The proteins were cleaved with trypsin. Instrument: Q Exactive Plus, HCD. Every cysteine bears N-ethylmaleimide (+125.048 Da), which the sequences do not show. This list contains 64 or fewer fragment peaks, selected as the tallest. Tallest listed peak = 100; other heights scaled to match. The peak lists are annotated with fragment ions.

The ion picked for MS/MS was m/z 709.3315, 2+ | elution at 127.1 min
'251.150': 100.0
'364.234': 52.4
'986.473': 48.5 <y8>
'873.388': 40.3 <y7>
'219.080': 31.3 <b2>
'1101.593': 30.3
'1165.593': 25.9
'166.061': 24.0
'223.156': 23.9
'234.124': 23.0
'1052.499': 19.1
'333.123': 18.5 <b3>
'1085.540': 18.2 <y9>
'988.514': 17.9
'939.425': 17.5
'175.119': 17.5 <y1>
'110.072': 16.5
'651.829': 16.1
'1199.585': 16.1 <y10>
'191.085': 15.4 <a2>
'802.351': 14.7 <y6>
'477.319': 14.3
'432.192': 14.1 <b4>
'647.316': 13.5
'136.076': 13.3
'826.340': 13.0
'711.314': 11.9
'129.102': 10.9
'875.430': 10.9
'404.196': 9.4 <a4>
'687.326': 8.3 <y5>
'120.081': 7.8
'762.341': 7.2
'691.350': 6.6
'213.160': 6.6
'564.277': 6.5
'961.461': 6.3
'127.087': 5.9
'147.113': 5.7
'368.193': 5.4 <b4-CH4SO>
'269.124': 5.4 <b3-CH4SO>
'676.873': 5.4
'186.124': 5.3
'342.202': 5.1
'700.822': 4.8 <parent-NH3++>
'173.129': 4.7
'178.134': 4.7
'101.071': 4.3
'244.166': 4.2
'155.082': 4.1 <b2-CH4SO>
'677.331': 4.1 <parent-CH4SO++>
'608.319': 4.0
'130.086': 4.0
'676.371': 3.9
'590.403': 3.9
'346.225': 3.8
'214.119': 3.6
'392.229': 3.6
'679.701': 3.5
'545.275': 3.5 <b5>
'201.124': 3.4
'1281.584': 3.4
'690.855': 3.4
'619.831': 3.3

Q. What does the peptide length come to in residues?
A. It has 12 residues.

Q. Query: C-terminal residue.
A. Arginine (R).

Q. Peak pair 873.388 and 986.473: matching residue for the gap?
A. For a gap of 113.085, the match is leucine or isoleucine (L/I), with residue mass 113.084.

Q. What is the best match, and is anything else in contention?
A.
1) M(+15.99)ANVLADCNGLR (99%)
Apparently also in the isolation window: LHLLLDM(+15.99)PYER/2 at m/z 708.37, with b2 251.150, b3 364.234, b4 477.319, y4 564.277, b5 590.403, y5 711.314, y6 826.340, y7 939.425, y9 1165.593